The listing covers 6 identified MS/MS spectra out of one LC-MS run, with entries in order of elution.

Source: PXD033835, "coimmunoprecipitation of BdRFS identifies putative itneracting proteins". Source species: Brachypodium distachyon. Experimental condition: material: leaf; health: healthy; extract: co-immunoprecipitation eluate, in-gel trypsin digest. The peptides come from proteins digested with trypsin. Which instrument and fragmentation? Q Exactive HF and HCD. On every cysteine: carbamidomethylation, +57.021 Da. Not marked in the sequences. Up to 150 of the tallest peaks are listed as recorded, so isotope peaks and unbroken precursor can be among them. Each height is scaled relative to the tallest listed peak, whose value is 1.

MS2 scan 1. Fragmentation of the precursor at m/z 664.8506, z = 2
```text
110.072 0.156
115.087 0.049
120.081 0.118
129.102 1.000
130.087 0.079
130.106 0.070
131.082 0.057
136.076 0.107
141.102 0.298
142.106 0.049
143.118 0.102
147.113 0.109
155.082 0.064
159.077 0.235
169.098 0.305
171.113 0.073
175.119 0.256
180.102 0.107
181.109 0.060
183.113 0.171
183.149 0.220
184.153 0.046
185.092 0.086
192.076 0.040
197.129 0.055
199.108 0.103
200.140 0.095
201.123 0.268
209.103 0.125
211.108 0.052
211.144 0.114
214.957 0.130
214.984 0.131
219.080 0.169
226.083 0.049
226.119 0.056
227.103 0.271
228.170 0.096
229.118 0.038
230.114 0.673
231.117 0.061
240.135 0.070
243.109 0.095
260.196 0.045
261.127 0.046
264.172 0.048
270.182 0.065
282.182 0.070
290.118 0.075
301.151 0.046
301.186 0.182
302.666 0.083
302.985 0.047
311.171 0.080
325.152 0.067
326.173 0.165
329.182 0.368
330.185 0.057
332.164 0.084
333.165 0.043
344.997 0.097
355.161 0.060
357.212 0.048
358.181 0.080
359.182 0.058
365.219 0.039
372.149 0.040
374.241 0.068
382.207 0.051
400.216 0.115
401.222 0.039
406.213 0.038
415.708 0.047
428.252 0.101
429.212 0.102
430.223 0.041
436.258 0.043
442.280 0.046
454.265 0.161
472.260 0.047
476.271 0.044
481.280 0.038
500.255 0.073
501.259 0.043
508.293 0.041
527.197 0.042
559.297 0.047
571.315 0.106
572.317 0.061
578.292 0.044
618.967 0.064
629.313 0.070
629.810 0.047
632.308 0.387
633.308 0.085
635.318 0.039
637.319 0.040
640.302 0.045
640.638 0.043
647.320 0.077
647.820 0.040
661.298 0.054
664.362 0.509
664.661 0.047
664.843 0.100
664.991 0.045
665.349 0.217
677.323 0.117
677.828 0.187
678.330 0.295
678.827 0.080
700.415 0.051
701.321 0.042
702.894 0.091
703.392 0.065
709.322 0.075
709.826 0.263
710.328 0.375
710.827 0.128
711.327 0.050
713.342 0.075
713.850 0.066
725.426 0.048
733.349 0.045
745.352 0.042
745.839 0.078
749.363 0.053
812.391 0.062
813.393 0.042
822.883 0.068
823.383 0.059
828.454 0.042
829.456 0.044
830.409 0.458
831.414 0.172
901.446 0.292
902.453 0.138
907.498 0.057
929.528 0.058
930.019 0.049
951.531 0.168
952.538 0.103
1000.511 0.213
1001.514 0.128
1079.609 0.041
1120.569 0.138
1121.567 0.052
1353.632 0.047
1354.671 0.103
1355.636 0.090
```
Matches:
* SAAVVAPTPEQMK, probability 99%
Peak annotations: 147.113 (y1) | 406.213 (y3) | 632.308 (y5) | 733.349 (y6) | 830.409 (y7) | 415.708 (y7 2+) | 901.446 (y8) | 1000.511 (y9) | 159.077 (b2) | 230.114 (b3) | 329.182 (b4) | 428.252 (b5) | 129.102 (y1-H2O) | 130.087 (y1-NH3) | 261.127 (y2-NH3) | 812.391 (y7-H2O) | 311.171 (b4-H2O) | 481.280 (b6-H2O) | 131.082 (a2) | 301.186 (a4) | 664.843 (prec 2+) | 270.182 (AVV internal) | 355.161 (PEQ internal) | 130.106 (y1-H2O M+1) | 231.117 (b3 M+1) | 330.185 (b4 M+1) | 633.308 (y5 M+1) | 813.393 (y7-H2O M+1) | 831.414 (y7 M+1) | 902.453 (y8 M+1) | 1001.514 (y9 M+1)

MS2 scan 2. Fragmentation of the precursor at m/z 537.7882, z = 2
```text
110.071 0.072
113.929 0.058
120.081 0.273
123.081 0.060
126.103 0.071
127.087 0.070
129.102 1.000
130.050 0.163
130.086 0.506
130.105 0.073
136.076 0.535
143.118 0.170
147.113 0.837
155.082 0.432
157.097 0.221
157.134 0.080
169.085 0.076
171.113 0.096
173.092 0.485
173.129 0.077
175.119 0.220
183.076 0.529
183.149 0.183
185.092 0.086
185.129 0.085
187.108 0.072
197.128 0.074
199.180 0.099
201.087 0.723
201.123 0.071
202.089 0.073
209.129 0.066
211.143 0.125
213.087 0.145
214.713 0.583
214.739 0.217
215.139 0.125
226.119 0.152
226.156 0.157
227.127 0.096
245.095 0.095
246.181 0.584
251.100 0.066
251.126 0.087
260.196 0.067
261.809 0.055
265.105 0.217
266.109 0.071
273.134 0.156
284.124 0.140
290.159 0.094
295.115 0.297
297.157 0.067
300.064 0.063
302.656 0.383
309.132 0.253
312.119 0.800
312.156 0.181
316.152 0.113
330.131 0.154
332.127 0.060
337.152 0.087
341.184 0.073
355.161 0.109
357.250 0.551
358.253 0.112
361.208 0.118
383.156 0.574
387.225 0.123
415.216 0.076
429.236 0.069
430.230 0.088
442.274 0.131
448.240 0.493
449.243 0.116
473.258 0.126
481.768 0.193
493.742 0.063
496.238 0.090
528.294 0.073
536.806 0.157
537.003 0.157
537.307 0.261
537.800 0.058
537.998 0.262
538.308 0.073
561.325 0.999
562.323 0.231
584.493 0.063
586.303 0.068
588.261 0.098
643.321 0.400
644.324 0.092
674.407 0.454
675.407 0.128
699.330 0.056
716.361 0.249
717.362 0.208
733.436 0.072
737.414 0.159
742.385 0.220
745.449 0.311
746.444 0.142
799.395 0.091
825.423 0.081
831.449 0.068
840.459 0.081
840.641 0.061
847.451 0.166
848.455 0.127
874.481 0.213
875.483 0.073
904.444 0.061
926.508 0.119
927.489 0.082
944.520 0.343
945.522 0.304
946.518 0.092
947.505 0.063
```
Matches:
* EAEAIISDVK, probability 99%
Peak annotations: 147.113 (y1) | 246.181 (y2) | 361.208 (y3) | 448.240 (y4) | 561.325 (y5) | 674.407 (y6) | 745.449 (y7) | 874.481 (y8) | 201.087 (b2) | 330.131 (b3) | 129.102 (y1-H2O) | 130.086 (y1-NH3) | 430.230 (y4-H2O) | 429.236 (y8-NH3 2+) | 183.076 (b2-H2O) | 312.119 (b3-H2O) | 383.156 (b4-H2O) | 496.238 (b5-H2O) | 173.092 (a2) | 316.152 (ISD internal) | 415.216 (ISDV internal) | 130.105 (y1-H2O M+1) | 202.089 (b2 M+1) | 449.243 (y4 M+1) | 562.323 (y5 M+1) | 675.407 (y6 M+1) | 875.483 (y8 M+1)
Likely also present: KPDVFEPLK, 2+, precursor 536.81. Ions: 226.156 (b2) | 260.196 (y2) | 341.184 (b3) | 357.250 (y3) | 716.361 (b6) | 847.451 (y7)

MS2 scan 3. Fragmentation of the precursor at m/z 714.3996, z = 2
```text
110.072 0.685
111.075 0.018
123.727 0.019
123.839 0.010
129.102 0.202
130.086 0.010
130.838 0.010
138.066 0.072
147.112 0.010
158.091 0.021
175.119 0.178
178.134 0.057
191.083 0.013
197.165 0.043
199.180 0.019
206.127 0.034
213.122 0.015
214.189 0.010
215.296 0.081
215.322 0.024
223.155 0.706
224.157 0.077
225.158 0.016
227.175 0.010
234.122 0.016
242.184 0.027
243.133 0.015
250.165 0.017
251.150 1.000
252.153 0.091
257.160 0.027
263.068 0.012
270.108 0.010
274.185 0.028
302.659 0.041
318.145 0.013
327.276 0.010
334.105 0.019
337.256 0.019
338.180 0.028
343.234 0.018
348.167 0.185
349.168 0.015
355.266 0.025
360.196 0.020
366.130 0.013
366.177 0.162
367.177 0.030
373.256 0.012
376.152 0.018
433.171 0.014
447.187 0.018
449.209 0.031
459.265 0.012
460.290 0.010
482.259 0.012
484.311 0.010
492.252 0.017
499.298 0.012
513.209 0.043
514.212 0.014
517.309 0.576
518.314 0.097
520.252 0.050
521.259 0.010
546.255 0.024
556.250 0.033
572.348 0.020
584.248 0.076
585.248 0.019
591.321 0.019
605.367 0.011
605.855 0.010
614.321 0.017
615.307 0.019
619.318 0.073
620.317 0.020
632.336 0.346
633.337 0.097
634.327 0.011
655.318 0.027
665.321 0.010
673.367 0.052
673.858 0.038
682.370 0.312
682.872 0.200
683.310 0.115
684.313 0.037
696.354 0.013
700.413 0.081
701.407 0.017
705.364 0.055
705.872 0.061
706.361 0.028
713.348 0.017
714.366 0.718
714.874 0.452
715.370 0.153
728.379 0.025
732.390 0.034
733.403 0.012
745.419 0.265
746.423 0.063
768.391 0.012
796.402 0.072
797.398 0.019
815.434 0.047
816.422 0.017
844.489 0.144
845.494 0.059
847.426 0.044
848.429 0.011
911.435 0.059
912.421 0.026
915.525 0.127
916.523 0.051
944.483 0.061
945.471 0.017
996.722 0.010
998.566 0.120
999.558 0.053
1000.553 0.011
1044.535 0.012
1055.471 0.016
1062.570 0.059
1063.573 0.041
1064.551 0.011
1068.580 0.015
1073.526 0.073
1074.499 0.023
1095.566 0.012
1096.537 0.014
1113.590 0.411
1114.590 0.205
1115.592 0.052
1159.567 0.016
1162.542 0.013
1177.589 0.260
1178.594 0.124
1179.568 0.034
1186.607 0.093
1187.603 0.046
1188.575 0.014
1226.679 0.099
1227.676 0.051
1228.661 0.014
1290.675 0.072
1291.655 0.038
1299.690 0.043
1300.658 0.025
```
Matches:
* KLLEEDGALVNAR, probability 90%
Peak annotations: 175.119 (y1) | 360.196 (y3) | 459.265 (y4) | 572.348 (y5) | 700.413 (y7) | 815.434 (y8) | 944.483 (y9) | 1073.526 (y10) | 1186.607 (y11) | 1299.690 (y12) | 242.184 (b2) | 355.266 (b3) | 484.311 (b4) | 728.379 (b6) | 1068.580 (b10) | 158.091 (y1-NH3) | 337.256 (b3-H2O) | 214.189 (a2) | 327.276 (a3) | 705.872 (prec-NH3 2+) | 1187.603 (y11 M+1)
Likely also present: HLDM[Oxidation]AVLDGSVVR, 2+, precursor 714.37. Ions: 251.150 (b2) | 274.185 (y2) | 366.177 (b3) | 373.256 (y3) | 513.209 (b4) | 517.309 (y5) | 584.248 (b5) | 632.336 (y6) | 745.419 (y7) | 796.402 (b7) | 844.489 (y8) | 915.525 (y9) | 1055.471 (b10) | 1177.589 (y11) | 1290.675 (y12)

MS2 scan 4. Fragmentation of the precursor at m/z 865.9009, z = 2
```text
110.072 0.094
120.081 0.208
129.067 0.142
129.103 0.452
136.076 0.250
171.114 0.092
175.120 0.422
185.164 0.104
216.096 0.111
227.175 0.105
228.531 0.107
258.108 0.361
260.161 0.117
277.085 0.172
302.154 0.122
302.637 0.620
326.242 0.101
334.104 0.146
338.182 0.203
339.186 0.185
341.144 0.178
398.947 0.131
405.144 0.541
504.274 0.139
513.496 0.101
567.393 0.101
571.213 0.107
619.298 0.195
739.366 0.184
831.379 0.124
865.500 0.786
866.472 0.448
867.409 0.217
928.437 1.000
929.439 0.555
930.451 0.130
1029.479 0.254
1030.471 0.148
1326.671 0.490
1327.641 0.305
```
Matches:
* AGEM[Oxidation]PSLTPPDDESIR, probability 99%
Peak annotations: 175.120 (y1) | 504.274 (y4) | 619.298 (y5) | 831.379 (y7) | 928.437 (y8) | 1029.479 (y9) | 1326.671 (y12) | 129.067 (b2) | 258.108 (b3) | 405.144 (b4) | 341.144 (b4-CH4SO) | 571.213 (b6-H2O) | 739.366 (b8-CH4SO) | 277.085 (EM[Oxidation] internal) | 334.104 (GEM[Oxidation] internal) | 929.439 (y8 M+1)

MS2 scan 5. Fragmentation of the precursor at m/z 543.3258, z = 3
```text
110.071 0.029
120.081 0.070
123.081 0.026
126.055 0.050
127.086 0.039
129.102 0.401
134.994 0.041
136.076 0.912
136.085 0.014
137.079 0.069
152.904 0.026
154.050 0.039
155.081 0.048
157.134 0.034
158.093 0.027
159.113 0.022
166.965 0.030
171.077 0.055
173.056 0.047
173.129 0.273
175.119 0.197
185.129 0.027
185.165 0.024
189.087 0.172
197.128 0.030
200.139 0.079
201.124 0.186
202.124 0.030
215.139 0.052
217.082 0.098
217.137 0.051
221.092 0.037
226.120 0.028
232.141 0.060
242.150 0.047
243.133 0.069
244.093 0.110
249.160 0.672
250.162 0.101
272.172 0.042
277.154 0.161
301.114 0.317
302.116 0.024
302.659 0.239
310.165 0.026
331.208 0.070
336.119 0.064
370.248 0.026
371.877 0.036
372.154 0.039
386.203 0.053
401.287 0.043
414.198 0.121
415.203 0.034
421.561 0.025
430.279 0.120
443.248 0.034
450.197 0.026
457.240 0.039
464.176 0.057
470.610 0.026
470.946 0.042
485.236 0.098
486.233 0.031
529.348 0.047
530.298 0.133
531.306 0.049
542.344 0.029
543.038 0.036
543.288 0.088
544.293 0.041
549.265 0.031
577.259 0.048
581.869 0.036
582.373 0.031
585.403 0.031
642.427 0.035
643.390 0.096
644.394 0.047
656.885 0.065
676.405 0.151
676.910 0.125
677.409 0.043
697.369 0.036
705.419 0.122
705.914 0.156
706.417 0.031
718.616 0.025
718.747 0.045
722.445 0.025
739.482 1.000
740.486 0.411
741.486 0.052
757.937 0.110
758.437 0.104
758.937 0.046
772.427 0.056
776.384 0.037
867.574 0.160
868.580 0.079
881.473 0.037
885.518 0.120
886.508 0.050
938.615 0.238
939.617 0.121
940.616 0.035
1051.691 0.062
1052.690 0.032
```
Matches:
* IYGDQLAKPGAIIIR, probability 99%
Peak annotations: 175.119 (y1) | 401.287 (y3) | 585.403 (y5) | 642.427 (y6) | 739.482 (y7) | 370.248 (y7 2+) | 867.574 (y8) | 938.615 (y9) | 1051.691 (y10) | 676.405 (y13 2+) | 757.937 (y14 2+) | 277.154 (b2) | 577.259 (b5) | 158.093 (y1-NH3) | 581.869 (y11-NH3 2+) | 249.160 (a2) | 549.265 (a5) | 127.086 (PG-CO internal) | 155.081 (PG internal) | 157.134 (LA-CO internal) | 173.056 (GD internal) | 185.129 (LA internal) | 200.139 (AK internal) | 221.092 (YG internal) | 226.120 (PGA internal) | 242.150 (QL internal) | 244.093 (DQ internal) | 301.114 (GDQ internal) | 336.119 (YGD internal) | 414.198 (GDQL internal) | 464.176 (YGDQ internal) | 136.076 (immonium Y) | 137.079 (immonium Y M+1) | 250.162 (a2 M+1) | 302.116 (GDQ internal M+1) | 415.203 (GDQL internal M+1) | 582.373 (y11-NH3 2+ M+1) | 676.910 (y13 2+ M+1) | 677.409 (y13 2+ M+2) | 740.486 (y7 M+1) | 741.486 (y7 M+2) | 758.437 (y14 2+ M+1) | 758.937 (y14 2+ M+2) | 868.580 (y8 M+1) | 939.617 (y9 M+1) | 940.616 (y9 M+2) | 1052.690 (y10 M+1)

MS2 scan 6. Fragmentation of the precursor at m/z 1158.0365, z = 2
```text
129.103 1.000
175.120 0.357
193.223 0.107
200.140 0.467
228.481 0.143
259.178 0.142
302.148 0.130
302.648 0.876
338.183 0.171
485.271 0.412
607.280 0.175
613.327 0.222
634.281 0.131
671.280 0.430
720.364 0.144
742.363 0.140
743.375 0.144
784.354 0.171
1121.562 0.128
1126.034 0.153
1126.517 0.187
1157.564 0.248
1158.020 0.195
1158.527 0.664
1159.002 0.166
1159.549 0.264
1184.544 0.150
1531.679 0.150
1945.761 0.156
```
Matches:
* GLAKDGAEMEEGTLEIGM[Oxidation]EYR, probability 90%
Peak annotations: 175.120 (y1) | 338.183 (y2) | 671.280 (y5) | 784.354 (y6) | 1184.544 (y10) | 485.271 (b5) | 613.327 (b7) | 742.363 (b8) | 1531.679 (b15) | 607.280 (y5-CH4SO) | 720.364 (y6-CH4SO) | 1158.020 (prec 2+)